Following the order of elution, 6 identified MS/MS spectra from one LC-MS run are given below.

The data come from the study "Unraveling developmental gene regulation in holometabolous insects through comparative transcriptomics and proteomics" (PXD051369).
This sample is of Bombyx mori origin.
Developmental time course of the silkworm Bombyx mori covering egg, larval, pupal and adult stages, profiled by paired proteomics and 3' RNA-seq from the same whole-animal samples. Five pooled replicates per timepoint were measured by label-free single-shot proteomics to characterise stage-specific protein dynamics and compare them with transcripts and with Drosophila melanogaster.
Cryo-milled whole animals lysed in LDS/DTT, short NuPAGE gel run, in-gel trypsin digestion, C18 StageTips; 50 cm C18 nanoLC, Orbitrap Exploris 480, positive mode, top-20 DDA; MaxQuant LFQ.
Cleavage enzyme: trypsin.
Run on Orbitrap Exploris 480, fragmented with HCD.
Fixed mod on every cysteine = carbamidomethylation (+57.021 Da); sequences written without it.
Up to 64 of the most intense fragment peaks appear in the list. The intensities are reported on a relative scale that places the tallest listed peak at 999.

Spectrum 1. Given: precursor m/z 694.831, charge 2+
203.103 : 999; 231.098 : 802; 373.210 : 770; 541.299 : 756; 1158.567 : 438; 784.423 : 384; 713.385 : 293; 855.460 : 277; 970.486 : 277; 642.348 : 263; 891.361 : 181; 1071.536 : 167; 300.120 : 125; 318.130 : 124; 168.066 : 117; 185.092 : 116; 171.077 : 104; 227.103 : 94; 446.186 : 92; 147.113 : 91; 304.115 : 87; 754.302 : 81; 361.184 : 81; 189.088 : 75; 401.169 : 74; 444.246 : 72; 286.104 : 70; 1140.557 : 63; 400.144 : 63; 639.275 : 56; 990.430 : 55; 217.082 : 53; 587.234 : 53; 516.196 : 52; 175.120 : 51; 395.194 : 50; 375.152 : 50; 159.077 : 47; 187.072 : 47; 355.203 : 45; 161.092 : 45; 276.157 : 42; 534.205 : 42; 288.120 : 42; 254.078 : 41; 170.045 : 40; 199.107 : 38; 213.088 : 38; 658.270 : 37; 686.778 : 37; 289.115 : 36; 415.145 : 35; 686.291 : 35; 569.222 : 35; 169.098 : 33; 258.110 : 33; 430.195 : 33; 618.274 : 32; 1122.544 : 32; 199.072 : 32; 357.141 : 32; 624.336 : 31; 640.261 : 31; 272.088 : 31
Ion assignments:
ion	m/z
y1	147.113
y2	276.157
y3	373.210
y4	444.246
y5	541.299
y6	642.348
y7	713.385
y8	784.423
y9	855.460
y10	970.486
y11	1071.536
y12	1158.567
b2	231.098
b3	318.130
b5	534.205
y6-H2O	624.336
y12-H2O	1140.557
b2-H2O	213.088
b3-H2O	300.120
b4-H2O	401.169
b5-H2O	516.196
b6-H2O	587.234
b7-H2O	658.270
a2	203.103
int(DA-CO)	159.077
int(ST-CO)	161.092
int(PA)	169.098
int(ST-H2O)	171.077
int(DA)	187.072
int(ST)	189.088
int(ES-H2O)	199.072
int(TP)	199.107
int(ES)	217.082
int(PE)	227.103
int(DAA)	258.110
int(STD-H2O)	286.104
int(TDA)	288.120
int(STD)	304.115
int(STDA)	375.152
int(PAPE)	395.194
Proposed peptide: TESTDAAATPAPEK
Reliability: firm
Runners-up: none found

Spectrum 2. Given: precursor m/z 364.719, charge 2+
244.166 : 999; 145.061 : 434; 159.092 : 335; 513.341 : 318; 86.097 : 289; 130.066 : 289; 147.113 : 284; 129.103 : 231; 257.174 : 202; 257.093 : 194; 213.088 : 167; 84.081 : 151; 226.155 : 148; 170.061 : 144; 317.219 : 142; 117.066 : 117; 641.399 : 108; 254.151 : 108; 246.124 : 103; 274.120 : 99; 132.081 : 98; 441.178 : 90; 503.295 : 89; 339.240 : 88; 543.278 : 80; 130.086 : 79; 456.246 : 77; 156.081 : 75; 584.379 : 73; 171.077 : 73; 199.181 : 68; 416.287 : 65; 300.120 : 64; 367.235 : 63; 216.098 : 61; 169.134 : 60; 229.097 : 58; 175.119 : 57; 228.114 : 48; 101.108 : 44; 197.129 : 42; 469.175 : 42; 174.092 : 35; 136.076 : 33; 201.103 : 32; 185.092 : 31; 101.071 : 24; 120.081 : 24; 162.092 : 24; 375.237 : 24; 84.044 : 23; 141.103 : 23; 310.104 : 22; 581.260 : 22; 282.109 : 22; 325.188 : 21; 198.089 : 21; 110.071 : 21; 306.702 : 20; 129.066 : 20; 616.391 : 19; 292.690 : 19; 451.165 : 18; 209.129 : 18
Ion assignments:
ion	m/z
y1	147.113
y3	317.219
y4	416.287
y5	513.341
y5^2	257.174
y6	584.379
y6^2	292.690
y7	641.399
b2	145.061
b3	216.098
y1-H2O	129.103
y1-NH3	130.086
b3-H2O	198.089
a2	117.066
int(PVG)	254.151
int(GAPV)	325.188
int(PVGI)	367.235
imm. K-NH3	84.081
imm. L/I	86.097
imm. K	101.108
Proposed peptide: SGAPVGIK
Reliability: firm
Runners-up: none found

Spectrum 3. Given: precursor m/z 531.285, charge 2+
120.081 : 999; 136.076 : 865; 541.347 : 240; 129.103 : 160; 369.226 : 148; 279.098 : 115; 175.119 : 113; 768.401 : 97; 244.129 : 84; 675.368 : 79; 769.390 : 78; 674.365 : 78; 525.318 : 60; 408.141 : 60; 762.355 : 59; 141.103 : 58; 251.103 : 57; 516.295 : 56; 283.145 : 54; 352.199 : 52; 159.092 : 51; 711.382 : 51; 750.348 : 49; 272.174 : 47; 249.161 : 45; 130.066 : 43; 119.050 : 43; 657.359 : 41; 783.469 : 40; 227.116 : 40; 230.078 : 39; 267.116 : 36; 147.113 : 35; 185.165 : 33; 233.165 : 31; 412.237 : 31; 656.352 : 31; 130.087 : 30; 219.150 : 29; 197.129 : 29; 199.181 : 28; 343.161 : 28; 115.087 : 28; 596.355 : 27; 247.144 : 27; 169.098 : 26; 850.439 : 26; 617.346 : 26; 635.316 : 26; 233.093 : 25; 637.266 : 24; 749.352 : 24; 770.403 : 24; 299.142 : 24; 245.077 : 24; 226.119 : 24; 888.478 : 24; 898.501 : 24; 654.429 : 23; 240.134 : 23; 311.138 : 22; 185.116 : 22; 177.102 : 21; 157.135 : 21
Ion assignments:
ion	m/z
y1	175.119
y5	541.347
y6	654.429
y7	783.469
y8	898.501
b2	279.098
b3	408.141
a2	251.103
imm. Y	136.076
Proposed peptide: YDEIPVLGR
Reliability: firm
Runners-up: none found
Probable co-eluting peptide: SRPALADGFGTFPPR/3 at m/z 530.28, with y2 272.174, y3 369.226, y4 516.295, b5 525.318, b6 596.355, y6 674.365, b7 711.382, b8 768.401

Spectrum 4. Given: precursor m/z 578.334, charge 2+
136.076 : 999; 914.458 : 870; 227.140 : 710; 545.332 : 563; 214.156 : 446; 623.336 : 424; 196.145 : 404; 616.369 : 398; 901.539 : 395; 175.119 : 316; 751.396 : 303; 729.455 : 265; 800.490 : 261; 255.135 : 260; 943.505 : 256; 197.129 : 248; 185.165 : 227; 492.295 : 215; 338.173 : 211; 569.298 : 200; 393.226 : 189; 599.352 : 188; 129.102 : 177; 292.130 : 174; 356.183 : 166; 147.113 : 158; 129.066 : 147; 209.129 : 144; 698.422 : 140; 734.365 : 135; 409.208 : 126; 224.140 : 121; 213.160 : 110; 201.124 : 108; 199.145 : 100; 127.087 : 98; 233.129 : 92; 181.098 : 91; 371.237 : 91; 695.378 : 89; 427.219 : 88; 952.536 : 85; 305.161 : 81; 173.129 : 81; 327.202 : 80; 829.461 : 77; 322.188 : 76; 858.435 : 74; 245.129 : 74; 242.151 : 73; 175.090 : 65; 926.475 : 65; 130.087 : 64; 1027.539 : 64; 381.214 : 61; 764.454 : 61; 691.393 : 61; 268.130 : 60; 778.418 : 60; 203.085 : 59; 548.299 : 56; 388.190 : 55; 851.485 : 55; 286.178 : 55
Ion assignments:
ion	m/z
y1	175.119
y3	371.237
y5	599.352
y6	698.422
y7	829.461
y8	943.505
b2	213.160
b3	327.202
y8-NH3	926.475
a2	185.165
Proposed peptide: LVNMVVEVPR
Reliability: good
Runners-up: none found
Probable co-eluting peptide: QIYQMVAFR/2 at m/z 578.30, with b2 242.151, y2 322.188, y3 393.226, y4 492.295, y5 623.336, y6 751.396, y7 914.458, y8 1027.539

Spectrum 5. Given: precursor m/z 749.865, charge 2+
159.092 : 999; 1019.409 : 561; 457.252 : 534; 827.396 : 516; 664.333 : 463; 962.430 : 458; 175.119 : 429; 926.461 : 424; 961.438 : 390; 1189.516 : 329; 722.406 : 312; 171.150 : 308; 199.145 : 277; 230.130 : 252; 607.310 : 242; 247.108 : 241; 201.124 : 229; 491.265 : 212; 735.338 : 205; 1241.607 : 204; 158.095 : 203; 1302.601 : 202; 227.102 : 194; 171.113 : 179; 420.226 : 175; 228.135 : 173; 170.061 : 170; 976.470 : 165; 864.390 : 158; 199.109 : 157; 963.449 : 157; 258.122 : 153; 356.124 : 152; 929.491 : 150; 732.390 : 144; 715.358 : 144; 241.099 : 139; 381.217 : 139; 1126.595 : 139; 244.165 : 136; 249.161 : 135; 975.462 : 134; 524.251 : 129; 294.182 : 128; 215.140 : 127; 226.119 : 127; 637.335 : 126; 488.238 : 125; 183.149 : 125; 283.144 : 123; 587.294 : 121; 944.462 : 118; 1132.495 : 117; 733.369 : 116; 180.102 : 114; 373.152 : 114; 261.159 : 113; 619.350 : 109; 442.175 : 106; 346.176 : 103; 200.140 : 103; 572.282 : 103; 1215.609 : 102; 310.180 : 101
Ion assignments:
ion	m/z
y2	294.182
y3	381.217
y5	607.310
y6	664.333
y7	827.396
y8	926.461
y11	1241.607
b2	258.122
b3	373.152
b4-H2O	442.175
a2	230.130
imm. W	159.092
Proposed peptide: WADSIVYGPESFK
Reliability: firm
Runners-up: none found
Probable co-eluting peptide: IM(ox)YSHLVDYFPEYDGPQR/3 at m/z 749.35, with y1 175.119, y4 457.252, y5 572.282, y7 864.390, y8 961.438, b8 975.462

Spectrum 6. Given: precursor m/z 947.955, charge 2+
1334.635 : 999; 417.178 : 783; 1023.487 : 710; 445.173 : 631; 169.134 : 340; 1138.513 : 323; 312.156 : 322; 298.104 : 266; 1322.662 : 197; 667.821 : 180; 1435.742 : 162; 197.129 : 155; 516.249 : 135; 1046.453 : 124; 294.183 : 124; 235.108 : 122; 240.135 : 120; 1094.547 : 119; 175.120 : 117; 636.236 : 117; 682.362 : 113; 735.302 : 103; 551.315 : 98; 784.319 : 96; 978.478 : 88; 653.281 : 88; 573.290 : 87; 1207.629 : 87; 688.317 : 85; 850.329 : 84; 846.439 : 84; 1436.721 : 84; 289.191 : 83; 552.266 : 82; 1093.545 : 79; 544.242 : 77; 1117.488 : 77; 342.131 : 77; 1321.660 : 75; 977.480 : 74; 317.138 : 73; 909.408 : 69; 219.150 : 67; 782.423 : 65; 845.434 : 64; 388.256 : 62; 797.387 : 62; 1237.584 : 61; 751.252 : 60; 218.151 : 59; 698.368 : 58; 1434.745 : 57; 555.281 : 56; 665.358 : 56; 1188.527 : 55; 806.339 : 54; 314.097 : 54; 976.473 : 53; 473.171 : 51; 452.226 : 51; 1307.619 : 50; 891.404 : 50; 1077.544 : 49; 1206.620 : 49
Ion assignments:
ion	m/z
y2	218.151
y3	289.191
y4	388.256
y5	551.315
y6	682.362
y7	797.387
y9	1023.487
y10	1138.513
y11	1237.584
y12	1334.635
y12^2	667.821
y8-NH3	909.408
b3-NH3	298.104
b4-NH3	445.173
b5-NH3	544.242
int(VP-CO)	169.134
int(VP)	197.129
int(PVD)	312.156
int(DPE)	342.131
int(PEDM)	473.171
int(PEDMY)	636.236
int(PVDPED)	653.281
int(PEDMYV)	735.302
Proposed peptide: QADFVPVDPEDMYVAAK
Reliability: good
Runners-up: none found